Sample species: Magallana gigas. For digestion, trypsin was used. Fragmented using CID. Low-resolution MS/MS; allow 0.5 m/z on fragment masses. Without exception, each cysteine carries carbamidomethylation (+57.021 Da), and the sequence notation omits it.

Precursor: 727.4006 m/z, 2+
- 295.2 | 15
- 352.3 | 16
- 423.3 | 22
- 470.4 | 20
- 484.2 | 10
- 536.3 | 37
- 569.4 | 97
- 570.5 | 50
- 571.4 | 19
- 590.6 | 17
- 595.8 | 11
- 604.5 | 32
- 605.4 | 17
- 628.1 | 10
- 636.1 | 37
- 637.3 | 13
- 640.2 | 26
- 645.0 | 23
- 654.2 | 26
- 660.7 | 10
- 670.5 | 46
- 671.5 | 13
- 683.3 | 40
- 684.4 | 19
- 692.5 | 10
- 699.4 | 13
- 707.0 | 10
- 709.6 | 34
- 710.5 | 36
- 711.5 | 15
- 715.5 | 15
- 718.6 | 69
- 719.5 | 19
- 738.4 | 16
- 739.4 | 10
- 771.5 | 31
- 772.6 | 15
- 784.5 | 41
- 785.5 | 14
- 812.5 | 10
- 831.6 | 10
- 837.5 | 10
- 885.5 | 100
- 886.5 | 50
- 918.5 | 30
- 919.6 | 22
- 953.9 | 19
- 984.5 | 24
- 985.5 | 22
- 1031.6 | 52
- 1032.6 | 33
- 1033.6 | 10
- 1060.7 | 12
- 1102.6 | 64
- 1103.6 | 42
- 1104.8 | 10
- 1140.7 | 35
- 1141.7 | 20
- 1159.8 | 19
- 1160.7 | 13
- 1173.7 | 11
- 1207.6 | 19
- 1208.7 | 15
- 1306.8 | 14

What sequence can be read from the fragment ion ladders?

At charge 2+, a precursor m/z of 727.4006 gives a neutral mass of 1452.787 Da.

For the y series, read from the C-terminus and start from water plus a proton (19.018):
y2 295.2: +276.2 = perhaps E + F, or E + M(+15.99), or L/I + Y (order unknown)
y3 352.3: +57.1 = G
y4 423.3: +71.0 = A
y5 536.3: +113.0 = L/I
y6 683.3: +147.0 = F
y7 784.5: +101.2 = T
y8 885.5: +101.0 = T
y9 984.5: +99.0 = V
Step from the last y ion to MH+: 469.3 = residues not identified by this step

The b ladder begins at 1.007 (a proton) and is read from the N-terminus:
b? 470.4: +469.4 = residues not identified by this step
b? 569.4: +99.0 = V
b? 670.5: +101.1 = T
b? 771.5: +101.0 = T
b? 918.5: +147.0 = F
b? 1031.6: +113.1 = L/I
b? 1102.6: +71.0 = A
b? 1159.8: +57.2 = G
b? 1306.8: +147.0 = F
The whole peptide (MH+ - H2O) lies 129.0 above the last b ion, matching E

What the steps support is {469.4}VTTFLAGFE; they leave the rest open. Mass does not tell L from I, so L stands for either.

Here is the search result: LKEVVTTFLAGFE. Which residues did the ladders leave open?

LKEV weighs 469.290, for the gap of 469.4.
Its calculated mass is 1452.786 Da, and the precursor gives 1452.787.

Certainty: 99%
Peak labels:
885.5 → y8
569.4 → b5
718.6 → precursor-H2O^2+
1102.6 → b10
1031.6 → b9
886.5 → y8 M+1
670.5 → b6
1103.6 → b10 M+1
784.5 → y7
683.3 → y6
536.3 → y5
1032.6 → b9 M+1
771.5 → b7
918.5 → b8
984.5 → y9
919.6 → b8 M+1
423.3 → y4
470.4 → b4
1159.8 → b11
684.4 → y6 M+1
352.3 → y3
295.2 → y2
772.6 → b7 M+1
1306.8 → b12
785.5 → y7 M+1
1160.7 → b11 M+1
671.5 → b6 M+1